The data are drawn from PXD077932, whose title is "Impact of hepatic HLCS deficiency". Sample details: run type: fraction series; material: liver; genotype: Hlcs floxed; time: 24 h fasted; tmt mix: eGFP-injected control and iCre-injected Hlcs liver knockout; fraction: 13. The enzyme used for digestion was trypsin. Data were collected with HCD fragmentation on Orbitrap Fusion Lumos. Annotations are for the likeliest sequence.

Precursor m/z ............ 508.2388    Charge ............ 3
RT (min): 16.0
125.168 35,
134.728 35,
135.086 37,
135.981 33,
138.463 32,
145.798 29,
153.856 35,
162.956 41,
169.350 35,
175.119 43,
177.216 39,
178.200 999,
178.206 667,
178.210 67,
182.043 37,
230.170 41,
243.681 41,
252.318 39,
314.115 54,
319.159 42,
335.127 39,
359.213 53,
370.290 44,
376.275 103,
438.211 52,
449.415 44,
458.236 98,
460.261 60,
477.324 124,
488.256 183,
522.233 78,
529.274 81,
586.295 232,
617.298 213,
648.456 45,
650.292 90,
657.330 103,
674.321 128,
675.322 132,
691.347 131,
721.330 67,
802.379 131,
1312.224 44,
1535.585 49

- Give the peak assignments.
  y1 175.119
y4 522.233
y6 650.292
y7 721.330
b1 359.213
b2 488.256
b3 617.298
b4 674.321
b5 802.379
y4-CH4SO 458.236
y5-CH4SO 529.274
y6-CH4SO 586.295
y7-CH4SO 657.330
a2 460.261
tag ion 230.170

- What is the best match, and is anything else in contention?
  #1 [TMT6plex]-EEEGQAGAAEM[Oxidation]R	confident